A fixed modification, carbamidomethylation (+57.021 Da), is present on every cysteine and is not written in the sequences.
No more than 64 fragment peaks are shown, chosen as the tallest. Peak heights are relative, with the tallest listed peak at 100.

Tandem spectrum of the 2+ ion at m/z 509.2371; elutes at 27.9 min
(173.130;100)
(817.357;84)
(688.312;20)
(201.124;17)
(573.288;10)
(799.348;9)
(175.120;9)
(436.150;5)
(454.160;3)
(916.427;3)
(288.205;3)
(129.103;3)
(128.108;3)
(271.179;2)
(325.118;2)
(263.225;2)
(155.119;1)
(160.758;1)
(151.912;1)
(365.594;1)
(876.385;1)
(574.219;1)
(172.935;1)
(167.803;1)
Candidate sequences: {"TVEDN(-nh3)GMLR": "moderate"}
Observed mass: 1016.460 Da
Matched peaks: {"a2": 173.130, "y1": 175.120, "b2": 201.124, "y2-NH3": 271.179, "y2": 288.205, "y5": 573.288, "y6": 688.312, "y7-H2O": 799.348, "y7": 817.357, "y8": 916.427}

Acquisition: Proteins were cut into peptides with trypsin. These are HCD spectra acquired on Orbitrap Exploris 480.